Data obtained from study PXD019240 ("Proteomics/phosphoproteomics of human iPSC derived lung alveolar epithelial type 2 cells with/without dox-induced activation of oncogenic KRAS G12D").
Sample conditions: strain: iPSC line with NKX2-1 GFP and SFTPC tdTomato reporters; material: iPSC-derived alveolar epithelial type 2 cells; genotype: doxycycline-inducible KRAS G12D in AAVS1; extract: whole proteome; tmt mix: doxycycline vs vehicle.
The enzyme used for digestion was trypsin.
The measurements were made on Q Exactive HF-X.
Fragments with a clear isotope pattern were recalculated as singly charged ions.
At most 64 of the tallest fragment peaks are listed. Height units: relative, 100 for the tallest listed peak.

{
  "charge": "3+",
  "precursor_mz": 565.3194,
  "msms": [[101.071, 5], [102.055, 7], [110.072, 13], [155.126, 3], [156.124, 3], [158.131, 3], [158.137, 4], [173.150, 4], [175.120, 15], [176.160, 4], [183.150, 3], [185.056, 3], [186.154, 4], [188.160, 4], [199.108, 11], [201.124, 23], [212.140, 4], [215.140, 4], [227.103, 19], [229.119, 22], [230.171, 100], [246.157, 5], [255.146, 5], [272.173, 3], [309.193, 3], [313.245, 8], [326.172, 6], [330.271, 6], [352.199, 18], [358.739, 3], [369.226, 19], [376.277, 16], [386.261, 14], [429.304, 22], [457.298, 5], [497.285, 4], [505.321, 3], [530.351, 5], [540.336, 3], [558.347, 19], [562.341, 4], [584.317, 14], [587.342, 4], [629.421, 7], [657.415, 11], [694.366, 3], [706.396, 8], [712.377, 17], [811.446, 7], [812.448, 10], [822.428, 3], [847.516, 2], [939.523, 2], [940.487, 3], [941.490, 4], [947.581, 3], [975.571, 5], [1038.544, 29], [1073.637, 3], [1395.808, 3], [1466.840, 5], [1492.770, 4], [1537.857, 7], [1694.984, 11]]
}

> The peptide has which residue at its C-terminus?
Arginine, symbol R.

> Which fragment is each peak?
[(175.120, "y1"), (272.173, "y2"), (369.226, "y3"), (497.285, "y4"), (584.317, "y5"), (712.377, "y6"), (811.446, "y7"), (940.487, "y8"), (229.119, "b2"), (657.415, "b4"), (255.146, "y2-NH3"), (352.199, "y3-NH3"), (694.366, "y6-H2O"), (201.124, "a2"), (629.421, "a4"), (326.172, "int PEV"), (540.336, "int EAK(+229.16)-H2O"), (558.347, "int EAK(+229.16)"), (101.071, "Q immonium"), (102.055, "E immonium"), (230.171, "whole tag")]

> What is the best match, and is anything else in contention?
VEAK(+229.16)PEVQSQPPR
Chance of being right: 99%
Alternative assignments: none

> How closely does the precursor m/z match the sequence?
The calculated m/z comes out at 565.3193, for an error of +0.1 ppm.

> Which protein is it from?
Ras GTPase-activating protein-binding protein 2 (G3BP2, Q9UN86), residues 278 to 290.